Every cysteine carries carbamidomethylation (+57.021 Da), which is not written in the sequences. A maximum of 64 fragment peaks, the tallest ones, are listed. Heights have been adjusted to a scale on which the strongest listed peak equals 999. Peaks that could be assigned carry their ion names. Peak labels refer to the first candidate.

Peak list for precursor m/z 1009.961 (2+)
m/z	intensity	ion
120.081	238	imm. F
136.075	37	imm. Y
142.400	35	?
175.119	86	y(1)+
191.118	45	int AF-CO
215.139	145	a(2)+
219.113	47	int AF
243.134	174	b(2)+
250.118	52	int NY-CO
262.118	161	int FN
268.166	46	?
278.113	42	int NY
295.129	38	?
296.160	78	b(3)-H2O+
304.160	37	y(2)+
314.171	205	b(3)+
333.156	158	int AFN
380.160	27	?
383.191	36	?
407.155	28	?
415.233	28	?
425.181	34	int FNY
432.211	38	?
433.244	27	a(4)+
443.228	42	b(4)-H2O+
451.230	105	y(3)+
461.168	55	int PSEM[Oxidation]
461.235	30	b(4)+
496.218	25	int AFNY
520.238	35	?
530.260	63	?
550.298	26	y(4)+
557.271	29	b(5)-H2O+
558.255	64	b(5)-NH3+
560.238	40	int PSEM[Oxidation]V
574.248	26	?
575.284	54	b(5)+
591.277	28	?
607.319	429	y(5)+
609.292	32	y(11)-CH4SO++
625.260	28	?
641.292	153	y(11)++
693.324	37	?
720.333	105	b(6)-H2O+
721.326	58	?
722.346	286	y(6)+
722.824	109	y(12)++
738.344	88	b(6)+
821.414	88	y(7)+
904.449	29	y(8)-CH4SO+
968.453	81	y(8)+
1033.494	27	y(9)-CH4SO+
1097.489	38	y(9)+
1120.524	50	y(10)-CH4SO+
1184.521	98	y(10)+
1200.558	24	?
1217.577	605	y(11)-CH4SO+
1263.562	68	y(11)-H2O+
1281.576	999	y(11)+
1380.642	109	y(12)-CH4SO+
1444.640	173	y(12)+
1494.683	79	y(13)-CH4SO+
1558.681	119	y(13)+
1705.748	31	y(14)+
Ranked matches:
1) ELAFNYPSEM[Oxidation]VN[Deamidated]GVFER (confidence 99%)
Mods: oxidation on M10 and deamidation on N12; Calculated mass: 2017.9091 Da; Share of listed intensity explained: 91%; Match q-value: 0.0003; Observed mass: 2017.907 Da

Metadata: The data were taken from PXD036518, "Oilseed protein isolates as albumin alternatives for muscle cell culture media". The sample: organism: Glycine max; material: soybean protein isolate; extract: alkaline extraction, acid precipitation, soluble at pH 7.2, ultrafiltration 3 kDa. Protein digestion was performed with trypsin. Fragmentation: HCD; instrument: Orbitrap Exploris 480.